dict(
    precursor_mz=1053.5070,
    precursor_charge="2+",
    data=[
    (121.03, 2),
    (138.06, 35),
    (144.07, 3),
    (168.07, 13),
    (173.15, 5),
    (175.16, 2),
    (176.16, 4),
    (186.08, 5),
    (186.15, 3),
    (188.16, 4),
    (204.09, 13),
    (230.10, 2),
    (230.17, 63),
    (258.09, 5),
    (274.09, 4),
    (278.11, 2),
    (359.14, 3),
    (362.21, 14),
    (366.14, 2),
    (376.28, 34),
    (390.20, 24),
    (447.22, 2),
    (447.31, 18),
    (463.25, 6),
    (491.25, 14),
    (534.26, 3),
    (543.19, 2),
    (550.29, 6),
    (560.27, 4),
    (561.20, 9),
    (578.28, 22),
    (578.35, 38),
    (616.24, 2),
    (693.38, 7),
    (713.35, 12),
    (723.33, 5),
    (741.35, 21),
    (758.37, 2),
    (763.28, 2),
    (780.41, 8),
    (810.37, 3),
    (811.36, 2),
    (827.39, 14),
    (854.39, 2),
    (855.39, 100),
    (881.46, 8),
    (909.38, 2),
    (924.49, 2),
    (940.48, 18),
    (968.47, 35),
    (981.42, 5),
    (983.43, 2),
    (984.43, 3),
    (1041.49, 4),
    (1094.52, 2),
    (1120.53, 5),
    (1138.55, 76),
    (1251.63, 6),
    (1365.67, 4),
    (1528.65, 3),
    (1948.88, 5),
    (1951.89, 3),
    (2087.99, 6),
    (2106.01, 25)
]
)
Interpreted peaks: 855.39: b5 | 1138.55: y8 | 230.17: cleaved tag | 578.35: y3 | 968.47: b6 | 376.28: y1 | 2106.01: precursor | 390.20: b1 | 578.28: b3 | 741.35: b4 | 447.31: y2 | 940.48: a6 | 362.21: a1 | 827.39: a5 | 491.25: b2 | 713.35: a4 | 561.20: internal PC(cam)TSD | 780.41: y5 | 881.46: y6 | 693.38: y4 | 550.29: a3 | 463.25: a2 | 1251.63: y9 | 258.09: internal PC(cam) | 723.33: b4-18 | 1120.53: y8-18 | 1041.49: y7 | 1365.67: y10 | 560.27: b3-18 | 359.14: internal PC(cam)T | 230.10: internal PC(cam)-28 | 278.11: internal YN
Putative IDs:
- (tmt)-C(cam)TSYNIPC(cam)TSDMAK(tmt) [very strong]
Chemical formula: C82[13C]8H146N20[15N]2O29S3
Mass error: -0.1 ppm
Bond coverage: 13 of 13
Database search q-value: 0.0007
Source protein: Protein transport protein Sec24C (SEC24C, P53992)
Location: 376-389
Species: Homo sapiens
Observed mass: 2104.999 Da

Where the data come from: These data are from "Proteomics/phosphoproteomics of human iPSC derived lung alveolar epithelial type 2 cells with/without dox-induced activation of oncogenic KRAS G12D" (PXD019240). The analysed material came from Homo sapiens. Conditions of this sample: strain: iPSC line with NKX2-1 GFP and SFTPC tdTomato reporters; material: iPSC-derived alveolar epithelial type 2 cells; genotype: doxycycline-inducible KRAS G12D in AAVS1; extract: whole proteome; tmt mix: doxycycline vs vehicle. Digestion of the proteins employed trypsin. MS/MS acquired on Q Exactive HF-X. Multiply charged fragments may be listed at their singly charged m/z, since the data were charge-deconvoluted.